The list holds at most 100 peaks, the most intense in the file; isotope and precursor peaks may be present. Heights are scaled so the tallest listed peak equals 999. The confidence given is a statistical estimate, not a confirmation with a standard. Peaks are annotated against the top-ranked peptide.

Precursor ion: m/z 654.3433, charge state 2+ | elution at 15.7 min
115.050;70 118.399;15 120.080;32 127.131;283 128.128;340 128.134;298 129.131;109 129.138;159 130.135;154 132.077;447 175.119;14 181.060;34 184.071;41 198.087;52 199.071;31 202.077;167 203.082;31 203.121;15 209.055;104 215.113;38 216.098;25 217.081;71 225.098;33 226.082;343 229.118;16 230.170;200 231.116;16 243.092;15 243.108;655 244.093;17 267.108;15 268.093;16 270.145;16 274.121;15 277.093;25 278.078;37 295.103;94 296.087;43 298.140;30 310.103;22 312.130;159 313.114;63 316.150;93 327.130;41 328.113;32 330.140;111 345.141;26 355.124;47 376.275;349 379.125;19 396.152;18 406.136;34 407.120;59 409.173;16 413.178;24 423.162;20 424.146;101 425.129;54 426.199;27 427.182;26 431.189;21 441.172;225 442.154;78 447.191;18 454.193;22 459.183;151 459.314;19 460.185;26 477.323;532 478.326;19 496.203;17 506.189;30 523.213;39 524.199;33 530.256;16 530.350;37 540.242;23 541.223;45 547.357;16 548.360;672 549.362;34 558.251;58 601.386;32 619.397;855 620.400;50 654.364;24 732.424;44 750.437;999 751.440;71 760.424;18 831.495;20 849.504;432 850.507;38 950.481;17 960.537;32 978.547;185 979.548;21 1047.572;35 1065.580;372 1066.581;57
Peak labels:
376.275  y1
477.323  y2
548.360  y3
619.397  y4
750.437  y5
849.504  y6
978.547  y7
1065.580  y8
243.108  b2
330.140  b3
459.183  b4
558.251  b5
459.314  y2-H2O
530.350  y3-H2O
601.386  y4-H2O
732.424  y5-H2O
831.495  y6-H2O
960.537  y7-H2O
1047.572  y8-H2O
225.098  b2-H2O
226.082  b2-NH3
312.130  b3-H2O
313.114  b3-NH3
441.172  b4-H2O
442.154  b4-NH3
540.242  b5-H2O
541.223  b5-NH3
215.113  a2
431.189  a4
530.256  a5
198.087  QS-H2O internal
199.071  SE-H2O internal
203.121  VM-CO internal
216.098  QS internal
217.081  SE internal
229.118  EV internal
231.116  VM internal
274.121  MAA internal
298.140  SEV-H2O internal
316.150  SEV internal
327.130  QSE-H2O internal
345.141  QSE internal
447.191  SEVM internal
230.170  intact tag
127.131  tag reporter
128.128  tag reporter
128.134  tag reporter
129.131  tag reporter
129.138  tag reporter
130.135  tag reporter
460.185  b4 iso1
478.326  y2 iso1
549.362  y3 iso1
620.400  y4 iso1
751.440  y5 iso1
850.507  y6 iso1
979.548  y7 iso1
1066.581  y8 iso1
Ranking:
* NQSEVMAATK(+229.16) | 99%
Mods: a TMT 6/10/11-plex tag on K10
Elemental formula: C51[13C]4H95N14[15N]O19S
Precursor mass error: -2.6 ppm
Share of listed intensity explained: 82%
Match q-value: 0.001
Order not fixed by the main ion series: N1-Q2

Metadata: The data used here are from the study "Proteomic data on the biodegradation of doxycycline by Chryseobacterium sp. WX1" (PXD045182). Species of origin: Chryseobacterium sp. P567. Sample conditions: strain: WX1; material: cells; time: 24 h; medium: doxycycline degradation medium. Cleavage enzyme: trypsin. Instrument used: Orbitrap Exploris 480. Fragmentation used: HCD.